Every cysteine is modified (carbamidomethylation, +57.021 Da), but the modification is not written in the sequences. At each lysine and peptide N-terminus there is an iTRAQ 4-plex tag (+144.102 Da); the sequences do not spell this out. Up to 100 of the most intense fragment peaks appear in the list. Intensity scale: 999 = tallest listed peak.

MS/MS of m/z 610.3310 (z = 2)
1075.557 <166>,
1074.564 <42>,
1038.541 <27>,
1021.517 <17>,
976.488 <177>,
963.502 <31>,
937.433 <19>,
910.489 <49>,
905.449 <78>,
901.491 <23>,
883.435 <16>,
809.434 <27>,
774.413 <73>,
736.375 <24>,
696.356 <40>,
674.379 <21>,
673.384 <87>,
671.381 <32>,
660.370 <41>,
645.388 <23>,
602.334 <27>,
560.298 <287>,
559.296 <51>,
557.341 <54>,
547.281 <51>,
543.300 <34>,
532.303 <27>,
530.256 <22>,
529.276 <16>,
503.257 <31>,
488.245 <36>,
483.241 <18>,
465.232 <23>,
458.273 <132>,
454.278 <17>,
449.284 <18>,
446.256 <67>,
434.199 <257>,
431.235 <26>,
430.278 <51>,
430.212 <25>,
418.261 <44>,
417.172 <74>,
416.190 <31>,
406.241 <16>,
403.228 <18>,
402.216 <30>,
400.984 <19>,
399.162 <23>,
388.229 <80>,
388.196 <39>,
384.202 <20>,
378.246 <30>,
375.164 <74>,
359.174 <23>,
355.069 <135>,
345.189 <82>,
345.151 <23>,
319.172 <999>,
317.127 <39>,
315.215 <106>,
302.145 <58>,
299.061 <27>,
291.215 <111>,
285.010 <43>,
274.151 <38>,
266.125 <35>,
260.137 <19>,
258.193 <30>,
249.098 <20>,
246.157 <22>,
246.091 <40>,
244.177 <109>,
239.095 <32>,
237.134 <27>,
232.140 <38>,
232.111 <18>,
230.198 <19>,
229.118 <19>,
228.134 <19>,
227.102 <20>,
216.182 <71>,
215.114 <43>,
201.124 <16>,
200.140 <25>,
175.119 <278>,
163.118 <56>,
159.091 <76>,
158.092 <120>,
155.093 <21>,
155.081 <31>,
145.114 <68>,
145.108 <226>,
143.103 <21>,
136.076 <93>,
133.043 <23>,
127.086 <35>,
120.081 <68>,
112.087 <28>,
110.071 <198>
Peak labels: 175.119 y1+ +R; 232.140 y2+ +G; 319.172 y3+ +S; 434.199 y4+ +N[Deamidated]; 547.281 y5+ +L; 660.370 y6+ +I; 774.413 y7+ +N; 905.449 y8+ +M; 976.488 y9+ +A; 244.177 b1+ +V; 315.215 b2+ +A; 446.256 b3+ +M; 560.298 b4+ +N; 673.384 b5+ +I; 901.491 b7+ +LN[Deamidated]; 158.092 y1-NH3+; 215.114 y2-NH3+; 302.145 y3-NH3+; 416.190 y4-H2O+; 417.172 y4-NH3+; 529.276 y5-H2O+; 530.256 y5-NH3+; 216.182 a1+; 418.261 a3+; 532.303 a4+; 645.388 a5+; 200.140 int(NI-CO); 201.124 int(LN[Deamidated]-CO); 228.134 int(NI); 229.118 int(LN[Deamidated]); 246.091 int(MN); 317.127 int(AMN); 359.174 int(MNI); 430.212 int(AMNI); 112.087 imm(R-NH3); 145.108 whole tag
Likeliest peptide: VAMNILN[Deamidated]SGR
Match confidence: high
Modifications: deamidation on N7 | Formula: C48[13C]3H90N15[15N]O16S | Precursor error: -3.1 ppm | Precursor neutral mass: 1218.647 Da

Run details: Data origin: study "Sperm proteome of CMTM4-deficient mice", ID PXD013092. The sample comes from Mus musculus. Proteins were proteolysed with trypsin. The instrument used was Q Exactive.